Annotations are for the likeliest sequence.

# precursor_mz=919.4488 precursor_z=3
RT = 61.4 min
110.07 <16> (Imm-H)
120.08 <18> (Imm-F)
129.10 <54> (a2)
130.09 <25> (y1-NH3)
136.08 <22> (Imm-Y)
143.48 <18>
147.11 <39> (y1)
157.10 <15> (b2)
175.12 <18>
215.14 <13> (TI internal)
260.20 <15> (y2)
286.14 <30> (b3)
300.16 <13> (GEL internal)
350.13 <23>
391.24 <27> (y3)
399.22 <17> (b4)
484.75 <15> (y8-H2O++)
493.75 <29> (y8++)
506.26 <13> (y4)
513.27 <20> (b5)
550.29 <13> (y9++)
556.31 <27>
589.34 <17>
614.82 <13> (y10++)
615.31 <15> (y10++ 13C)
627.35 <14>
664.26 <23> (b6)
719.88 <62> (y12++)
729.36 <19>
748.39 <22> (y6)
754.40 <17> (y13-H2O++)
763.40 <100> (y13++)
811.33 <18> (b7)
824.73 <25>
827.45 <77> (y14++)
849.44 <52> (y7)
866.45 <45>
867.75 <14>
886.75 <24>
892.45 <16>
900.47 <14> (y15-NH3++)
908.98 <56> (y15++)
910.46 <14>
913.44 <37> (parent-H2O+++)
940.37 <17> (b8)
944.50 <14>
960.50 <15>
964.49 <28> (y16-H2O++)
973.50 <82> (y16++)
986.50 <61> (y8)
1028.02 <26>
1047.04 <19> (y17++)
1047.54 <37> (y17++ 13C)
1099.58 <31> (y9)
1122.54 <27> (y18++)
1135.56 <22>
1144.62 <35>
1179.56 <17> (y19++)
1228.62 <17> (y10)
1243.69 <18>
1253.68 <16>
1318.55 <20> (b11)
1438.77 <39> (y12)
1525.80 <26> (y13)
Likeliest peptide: VGELNC(triox)FEYKSPLEIHTIEDMIK (90%)
PTMs: trioxidation on C6
Calculated mass: 2755.3085 Da
Error: +5.8 ppm
Intensity explained: 76%
From protein: Condensin complex subunit dpy-26 (dpy-26, G5EGE9)
Protein positions: 67-89
Species: Caenorhabditis elegans

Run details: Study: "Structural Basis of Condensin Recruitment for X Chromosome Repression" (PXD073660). The sample derives from Caenorhabditis elegans. Conditions of this sample: treatment: BS3 cross-linking; dose: 0.5 mM BS3; extract: in-gel trypsin digest of cross-linked bands. Protein cleavage by trypsin. Note that the instrument was Orbitrap Ascend.